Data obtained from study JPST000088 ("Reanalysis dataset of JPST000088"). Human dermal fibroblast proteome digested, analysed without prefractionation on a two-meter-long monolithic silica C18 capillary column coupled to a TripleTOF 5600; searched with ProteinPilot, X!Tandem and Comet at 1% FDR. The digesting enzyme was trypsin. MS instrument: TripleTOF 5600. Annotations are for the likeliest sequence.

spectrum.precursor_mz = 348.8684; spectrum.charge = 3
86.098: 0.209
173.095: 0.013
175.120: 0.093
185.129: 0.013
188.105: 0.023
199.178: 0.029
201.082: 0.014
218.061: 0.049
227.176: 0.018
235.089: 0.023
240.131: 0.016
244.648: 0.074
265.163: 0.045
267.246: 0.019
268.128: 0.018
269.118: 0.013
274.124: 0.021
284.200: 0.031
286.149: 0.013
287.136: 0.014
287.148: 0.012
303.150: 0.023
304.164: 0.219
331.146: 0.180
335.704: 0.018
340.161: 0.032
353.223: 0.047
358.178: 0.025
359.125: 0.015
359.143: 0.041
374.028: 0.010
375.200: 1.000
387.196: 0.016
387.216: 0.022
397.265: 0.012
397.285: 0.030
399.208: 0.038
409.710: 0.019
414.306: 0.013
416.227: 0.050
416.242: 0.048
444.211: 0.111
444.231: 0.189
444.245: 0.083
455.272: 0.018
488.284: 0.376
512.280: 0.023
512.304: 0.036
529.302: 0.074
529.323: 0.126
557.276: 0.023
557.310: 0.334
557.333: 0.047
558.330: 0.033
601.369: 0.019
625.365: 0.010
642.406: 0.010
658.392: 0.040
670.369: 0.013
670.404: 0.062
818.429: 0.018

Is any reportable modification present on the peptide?
Yes. Present: carbamidomethylation on C3.

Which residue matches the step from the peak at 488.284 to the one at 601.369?
The gap is 113.085, which matches leucine or isoleucine (L/I), residue mass 113.084.

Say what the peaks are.
175.120 is y1 +R; 304.164 is y2 +E; 375.200 is y3 +A; 188.105 is y3++; 488.284 is y4 +L; 244.648 is y4++; 601.369 is y5 +L; 658.392 is y6 +G; 818.429 is y7 +C[+57.0215]; 409.710 is y7++; 227.176 is b2 +LL; 444.231 is b4 +C[+57.0215]G; 557.310 is b5 +L; 670.404 is b6 +L; 286.149 is y2-H2O; 287.136 is y2-NH3; 358.178 is y3-NH3; 199.178 is a2; 529.323 is a5; 642.406 is a6; 185.129 is internal LA; 218.061 is internal C[+57.0215]G; 274.124 is internal LC[+57.0215]; 284.200 is internal GLL; 331.146 is internal LC[+57.0215]G; 86.098 is imm(L/I)

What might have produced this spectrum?
- LLC[+57.0215]GLLAER, 99%

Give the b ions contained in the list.
b2, b4, b5 and b6.

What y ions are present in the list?
y1, y2, y3, y4, y5, y6 and y7.

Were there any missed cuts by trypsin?
Missed sites: 0.

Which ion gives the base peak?
The annotation at m/z 375.200 is y3, which stands for the last 3 residues (AER), charge 1+.